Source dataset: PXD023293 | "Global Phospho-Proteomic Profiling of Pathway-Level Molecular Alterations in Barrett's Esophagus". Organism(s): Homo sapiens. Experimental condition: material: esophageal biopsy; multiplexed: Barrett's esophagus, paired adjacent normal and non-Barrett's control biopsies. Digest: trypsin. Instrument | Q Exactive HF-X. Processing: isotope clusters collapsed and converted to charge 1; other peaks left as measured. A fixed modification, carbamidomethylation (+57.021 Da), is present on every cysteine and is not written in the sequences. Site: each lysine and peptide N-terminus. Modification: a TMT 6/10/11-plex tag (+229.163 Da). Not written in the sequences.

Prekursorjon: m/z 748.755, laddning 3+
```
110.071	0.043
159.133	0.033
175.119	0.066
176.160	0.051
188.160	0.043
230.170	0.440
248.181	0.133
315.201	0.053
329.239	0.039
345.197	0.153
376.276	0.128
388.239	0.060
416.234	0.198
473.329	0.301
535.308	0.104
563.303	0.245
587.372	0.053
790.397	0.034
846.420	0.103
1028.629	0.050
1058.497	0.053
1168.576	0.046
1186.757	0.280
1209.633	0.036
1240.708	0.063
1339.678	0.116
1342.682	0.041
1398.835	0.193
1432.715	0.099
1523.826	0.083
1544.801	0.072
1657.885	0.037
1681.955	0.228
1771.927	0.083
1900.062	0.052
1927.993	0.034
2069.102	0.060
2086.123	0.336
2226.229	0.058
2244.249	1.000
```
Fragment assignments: 376.28 = y1 +K; 473.33 = y2 +P; 587.37 = y3 +N; 1186.76 = y6 +KEL; 1398.84 = y8 +PD; 1681.96 = y11 +PGE; 1900.06 = y13 +AF; 345.20 = b1 +D; 416.23 = b2 +A; 563.30 = b3 +F; 846.42 = b6 +PGE; 1058.50 = b8 +PD; 1544.80 = b10 +KE; 1657.89 = b11 +L; 1771.93 = b12 +N; 388.24 = a2; 535.31 = a3; 2244.25 = parent; 230.17 = whole tag
Best candidate: DAFPGEPDKELNPK, very strong
PTMs: only the fixed ones
Formula: C93[13C]12H165N20[15N]3O30
Theoretical neutral mass: 2243.2406 Da
Explained intensity: 71%
Cleavages seen: 9 of 13
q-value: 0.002
Protein: Aminoacyl tRNA synthase complex-interacting multifunctional protein 1 (AIMP1, Q12904)
Location: 254-267
Cleavage: one end was not made by the enzyme